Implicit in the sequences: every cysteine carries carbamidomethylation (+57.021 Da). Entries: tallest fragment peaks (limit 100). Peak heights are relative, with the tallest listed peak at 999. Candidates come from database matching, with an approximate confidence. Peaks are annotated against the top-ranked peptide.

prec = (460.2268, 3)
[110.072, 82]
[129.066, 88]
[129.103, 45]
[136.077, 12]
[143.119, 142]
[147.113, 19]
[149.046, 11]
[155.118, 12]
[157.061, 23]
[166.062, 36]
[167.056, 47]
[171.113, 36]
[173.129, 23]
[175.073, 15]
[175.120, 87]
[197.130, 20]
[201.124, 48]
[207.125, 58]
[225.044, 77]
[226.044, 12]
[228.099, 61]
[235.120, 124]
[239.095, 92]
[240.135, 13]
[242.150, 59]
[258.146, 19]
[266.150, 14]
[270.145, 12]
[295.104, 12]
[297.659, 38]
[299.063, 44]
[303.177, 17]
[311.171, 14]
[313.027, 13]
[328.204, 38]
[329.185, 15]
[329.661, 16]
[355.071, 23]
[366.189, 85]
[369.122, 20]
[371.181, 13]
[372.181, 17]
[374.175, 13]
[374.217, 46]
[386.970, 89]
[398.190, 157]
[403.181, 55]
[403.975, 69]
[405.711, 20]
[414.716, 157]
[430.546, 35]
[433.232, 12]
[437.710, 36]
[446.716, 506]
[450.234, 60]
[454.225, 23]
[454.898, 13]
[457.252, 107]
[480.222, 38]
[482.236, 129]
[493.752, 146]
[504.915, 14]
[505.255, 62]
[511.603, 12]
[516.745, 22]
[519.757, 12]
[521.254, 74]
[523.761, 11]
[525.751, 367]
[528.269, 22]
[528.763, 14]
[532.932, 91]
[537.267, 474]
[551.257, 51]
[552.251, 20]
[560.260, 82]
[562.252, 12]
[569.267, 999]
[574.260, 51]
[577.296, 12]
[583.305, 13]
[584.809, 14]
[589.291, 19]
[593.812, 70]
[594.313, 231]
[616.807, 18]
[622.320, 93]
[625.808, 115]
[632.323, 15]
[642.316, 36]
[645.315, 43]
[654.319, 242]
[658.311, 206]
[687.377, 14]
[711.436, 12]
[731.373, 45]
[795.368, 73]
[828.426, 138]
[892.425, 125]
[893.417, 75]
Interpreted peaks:
- 110.072: imm(H)
- 129.066: b2
- 143.119: int. GL-CO
- 157.061: int. SS-H2O
- 171.113: int. GL
- 173.129: int. LS-CO
- 175.073: int. SS
- 175.120: y1
- 201.124: int. LS
- 207.125: int. PH-CO
- 235.120: int. PH
- 240.135: int. GLS-H2O
- 242.150: b3
- 258.146: int. GLS
- 297.659: y5-CH4SO++
- 303.177: y2
- 311.171: b4-H2O
- 329.185: b4
- 329.661: y5++
- 366.189: y6-CH4SO++
- 372.181: int. PHH
- 374.217: y3
- 398.190: y6++
- 414.716: y7-CH4SO++
- 446.716: y7++
- 450.234: y8-CH4SO++
- 454.225: prec-H2O+++
- 457.252: y4-CH4SO
- 482.236: y8++
- 493.752: y9-CH4SO++
- 516.745: y9-H2O++
- 521.254: y4
- 525.751: y9++
- 537.267: y10-CH4SO++
- 560.260: y10-H2O++
- 569.267: y10++
- 593.812: y11-CH4SO++
- 594.313: y5-CH4SO
- 616.807: y11-H2O++
- 622.320: y12-CH4SO++
- 625.808: y11++
- 645.315: y12-H2O++
- 654.319: y12++
- 658.311: y5
- 731.373: y6-CH4SO
- 795.368: y6
- 828.426: y7-CH4SO
- 892.425: y7
Proposed sequence: AGLSSAPHHM(+15.99)AQR
Confidence: 99%
Modifications: oxidation on M10
Calculated mass: 1377.6572 Da
Bond coverage: 12 of 12
Order not fixed by the main ion series: none

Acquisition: Taxonomy: Homo sapiens. Ions fragmented via HCD.